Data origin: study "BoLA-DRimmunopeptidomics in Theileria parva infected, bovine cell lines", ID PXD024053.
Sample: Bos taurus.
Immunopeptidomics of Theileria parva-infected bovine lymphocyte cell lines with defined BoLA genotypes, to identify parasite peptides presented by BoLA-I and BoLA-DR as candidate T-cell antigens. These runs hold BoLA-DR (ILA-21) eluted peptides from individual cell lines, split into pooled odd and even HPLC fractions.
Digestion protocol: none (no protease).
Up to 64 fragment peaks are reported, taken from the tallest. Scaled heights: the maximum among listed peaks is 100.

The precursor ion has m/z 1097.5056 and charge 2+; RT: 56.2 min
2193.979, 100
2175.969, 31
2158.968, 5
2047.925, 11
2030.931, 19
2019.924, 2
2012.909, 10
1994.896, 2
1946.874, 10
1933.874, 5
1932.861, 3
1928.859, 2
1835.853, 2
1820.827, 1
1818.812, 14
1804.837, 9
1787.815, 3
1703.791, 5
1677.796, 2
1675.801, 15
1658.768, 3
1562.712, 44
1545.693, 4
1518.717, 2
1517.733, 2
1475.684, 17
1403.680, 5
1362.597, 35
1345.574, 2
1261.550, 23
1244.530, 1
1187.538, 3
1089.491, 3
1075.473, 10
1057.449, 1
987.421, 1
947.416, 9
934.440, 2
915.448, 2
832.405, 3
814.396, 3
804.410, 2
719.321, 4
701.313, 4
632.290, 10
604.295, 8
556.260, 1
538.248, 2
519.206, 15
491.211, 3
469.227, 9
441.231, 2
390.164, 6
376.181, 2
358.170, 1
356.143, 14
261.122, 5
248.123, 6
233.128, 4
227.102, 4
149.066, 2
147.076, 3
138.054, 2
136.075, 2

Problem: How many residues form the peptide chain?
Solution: 18 residues in total.

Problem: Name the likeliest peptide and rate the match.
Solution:
* YPEEISLTWQRNGEDQTQ [secure, 99%]

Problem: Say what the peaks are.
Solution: 136.08 is imm(Y), 147.08 is y1, 227.10 is internal-PE, 233.13 is a2, 248.12 is y2, 261.12 is b2, 356.14 is internal-PEE, 358.17 is y3-H2O, 376.18 is y3, 390.16 is b3, 469.23 is internal-PEEI, 491.21 is y4, 519.21 is b4, 556.26 is internal-PEEIS, 604.30 is a5, 632.29 is b5, 701.31 is b6-H2O, 719.32 is b6, 804.41 is a7, 814.40 is b7-H2O, 832.41 is b7, 915.45 is b8-H2O, 947.42 is y8, 1075.47 is y9, 1244.53 is y10-NH3, 1261.55 is y10, 1345.57 is y11-NH3, 1362.60 is y11, 1403.68 is b11, 1475.68 is y12, 1517.73 is b12, 1545.69 is y13-NH3, 1562.71 is y13, 1658.77 is y14-NH3, 1675.80 is y14, 1703.79 is b14, 1787.82 is y15-NH3, 1804.84 is y15, 1818.81 is b15, 1928.86 is b16-H2O, 1933.87 is y16, 1946.87 is b16, 2012.91 is y17-H2O, 2019.92 is a17, 2030.93 is y17, 2047.93 is b17